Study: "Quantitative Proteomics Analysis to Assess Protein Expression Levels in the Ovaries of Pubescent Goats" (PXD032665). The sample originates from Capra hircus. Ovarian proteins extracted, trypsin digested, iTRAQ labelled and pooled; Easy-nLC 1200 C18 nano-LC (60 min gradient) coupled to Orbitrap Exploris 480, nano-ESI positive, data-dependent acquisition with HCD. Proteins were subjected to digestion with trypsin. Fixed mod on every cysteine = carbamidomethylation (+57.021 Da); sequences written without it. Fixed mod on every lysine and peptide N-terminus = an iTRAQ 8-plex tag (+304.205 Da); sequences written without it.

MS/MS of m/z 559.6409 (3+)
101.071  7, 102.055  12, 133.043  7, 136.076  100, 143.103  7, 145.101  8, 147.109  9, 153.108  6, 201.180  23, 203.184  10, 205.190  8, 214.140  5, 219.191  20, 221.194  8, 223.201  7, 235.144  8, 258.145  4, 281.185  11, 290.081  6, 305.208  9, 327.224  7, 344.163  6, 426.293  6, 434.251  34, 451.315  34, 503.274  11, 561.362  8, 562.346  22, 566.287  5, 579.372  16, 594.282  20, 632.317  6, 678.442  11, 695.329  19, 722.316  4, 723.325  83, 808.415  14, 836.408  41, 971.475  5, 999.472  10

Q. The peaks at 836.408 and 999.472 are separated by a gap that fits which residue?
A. gap=163.064; residue=tyrosine (Y); residue mass=163.063

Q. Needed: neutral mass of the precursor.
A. 1675.901 Da, i.e. (m/z − 1.00728) × 3.

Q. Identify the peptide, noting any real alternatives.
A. ECELYVQK (prob. 99%)

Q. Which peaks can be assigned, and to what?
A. imm(Y) 136.076, b3 723.325, b4 836.408, y1 451.315, b1 434.251, y2-NH3 562.346, b2 594.282, a3 695.329, y2 579.372, a4 808.415, imm(E) 102.055, y3 678.442, b5 999.472, y2-H2O 561.362, imm(C(cam)) 133.043, imm(Q) 101.071, int(CE) 290.081, a5 971.475, a2 566.287